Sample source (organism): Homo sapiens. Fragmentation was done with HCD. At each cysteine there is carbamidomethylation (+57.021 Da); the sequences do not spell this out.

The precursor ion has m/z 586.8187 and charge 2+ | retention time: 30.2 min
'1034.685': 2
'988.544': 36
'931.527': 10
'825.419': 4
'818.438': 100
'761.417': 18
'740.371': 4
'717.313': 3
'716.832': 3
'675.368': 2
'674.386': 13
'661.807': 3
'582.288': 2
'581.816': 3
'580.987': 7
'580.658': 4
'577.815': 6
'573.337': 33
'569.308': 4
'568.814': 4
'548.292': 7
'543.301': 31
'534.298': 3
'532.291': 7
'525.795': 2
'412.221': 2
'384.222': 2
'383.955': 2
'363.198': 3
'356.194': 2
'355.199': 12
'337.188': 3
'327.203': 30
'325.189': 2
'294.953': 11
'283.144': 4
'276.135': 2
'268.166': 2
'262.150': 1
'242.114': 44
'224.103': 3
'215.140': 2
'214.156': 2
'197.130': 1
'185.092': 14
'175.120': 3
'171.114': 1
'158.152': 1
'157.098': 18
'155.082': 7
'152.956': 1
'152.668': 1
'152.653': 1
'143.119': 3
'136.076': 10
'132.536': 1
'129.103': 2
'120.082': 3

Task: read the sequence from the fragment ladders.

The precursor, m/z 586.8187 with charge state 2+, has neutral mass 1171.623 Da.

From a start of water plus a proton (19.018), the y ions read from the C-terminal end:
y1 175.120: +156.102 = R
y2 262.150: +87.030 = S
y3 363.198: +101.048 = T
y5 573.337: +210.139 = possibly L/I + P (order not shown)
y6 674.386: +101.049 = T
y7 761.417: +87.031 = S
y8 818.438: +57.021 = G
y9 931.527: +113.089 = L/I
y10 988.544: +57.017 = G
Gap from the last y ion to MH+: 184.09 = possibly P + S (order not shown)

From a start of one proton (1.007), the b ions read from the N-terminal end:
b2 185.092: +184.085 = possibly P + S (order not shown)
b3 242.114: +57.022 = G
b4 355.199: +113.085 = L/I
b5 412.221: +57.022 = G

Putting the steps together: <184.085>GLGST<210.139>TSR. This is not a full sequence. Any L could be I.

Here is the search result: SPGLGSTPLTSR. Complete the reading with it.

The gap of 184.085 is SP, calculated 184.085.
The gap of 210.139 is PL, calculated 210.137.
Peptide mass: 1171.620 Da (calculated).

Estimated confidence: near certain
Fragment matches: 175.120: y1 | 262.150: y2 | 363.198: y3 | 573.337: y5 | 674.386: y6 | 761.417: y7 | 818.438: y8 | 931.527: y9 | 988.544: y10 | 543.301: y11(2+) | 185.092: b2 | 242.114: b3 | 355.199: b4 | 412.221: b5 | 534.298: y11-H2O(2+) | 224.103: b3-H2O | 337.188: b4-H2O | 582.288: b7-H2O | 157.098: a2 | 327.203: a4 | 384.222: a5 | 577.815: parent-H2O(2+) | 143.119: int. GL-CO | 155.082: int. PG | 171.114: int. GL | 197.130: int. LT-H2O | 215.140: int. LT | 268.166: int. PGL | 325.189: int. PGLG